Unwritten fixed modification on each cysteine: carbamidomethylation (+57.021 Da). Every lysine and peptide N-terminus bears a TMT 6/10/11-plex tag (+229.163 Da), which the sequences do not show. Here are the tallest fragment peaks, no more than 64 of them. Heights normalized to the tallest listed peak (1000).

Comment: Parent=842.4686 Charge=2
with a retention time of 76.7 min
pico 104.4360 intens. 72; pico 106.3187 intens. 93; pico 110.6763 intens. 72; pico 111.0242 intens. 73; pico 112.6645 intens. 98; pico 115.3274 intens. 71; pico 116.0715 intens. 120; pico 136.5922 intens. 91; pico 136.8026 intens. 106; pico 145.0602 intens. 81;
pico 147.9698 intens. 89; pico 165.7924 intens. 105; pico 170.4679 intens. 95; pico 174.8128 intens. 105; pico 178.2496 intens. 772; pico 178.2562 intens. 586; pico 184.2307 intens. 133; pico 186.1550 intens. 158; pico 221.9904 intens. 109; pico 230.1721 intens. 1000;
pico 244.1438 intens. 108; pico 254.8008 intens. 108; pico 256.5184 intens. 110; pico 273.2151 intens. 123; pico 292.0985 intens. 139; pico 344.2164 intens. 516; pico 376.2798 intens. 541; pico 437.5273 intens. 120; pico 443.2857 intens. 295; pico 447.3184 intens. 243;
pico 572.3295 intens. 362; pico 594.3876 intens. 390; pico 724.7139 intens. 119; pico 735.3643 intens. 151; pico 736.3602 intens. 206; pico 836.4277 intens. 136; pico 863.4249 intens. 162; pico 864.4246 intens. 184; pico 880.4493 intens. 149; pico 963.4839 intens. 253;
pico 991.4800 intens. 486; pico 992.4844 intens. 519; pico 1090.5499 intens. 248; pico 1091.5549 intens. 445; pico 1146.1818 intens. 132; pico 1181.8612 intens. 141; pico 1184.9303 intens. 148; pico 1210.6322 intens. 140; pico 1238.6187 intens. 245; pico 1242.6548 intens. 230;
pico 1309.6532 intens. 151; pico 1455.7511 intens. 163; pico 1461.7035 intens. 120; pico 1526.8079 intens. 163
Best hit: NVEM[Dioxidation]QQVFAK, good
Modifications: dioxidation on M4
Molecular formula: C68[13C]8H124N16[15N]2O22S
Calculated monoisotopic mass: 1682.9067 Da
Precursor error: +9.4 ppm
Bonds covered: 9 of 9
Order taken from the database: none
Assigned peaks:
* 230.1721 = whole tag
* 344.2164 = b1
* 376.2798 = y1
* 443.2857 = b2
* 447.3184 = y2
* 572.3295 = b3
* 594.3876 = y3
* 735.3643 = b4
* 863.4249 = b5
* 963.4839 = a6
* 991.4800 = b6
* 992.4844 = b6 iso1
* 1090.5499 = b7

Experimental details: Derived from Desulfitobacterium hafniense DCB-2. Sample conditions: strain: DCB-2; material: cells; extract: OFF-Gel peptide fraction; fraction: 06. Enzyme used for proteolysis: trypsin. These are HCD spectra acquired on Orbitrap Fusion Lumos.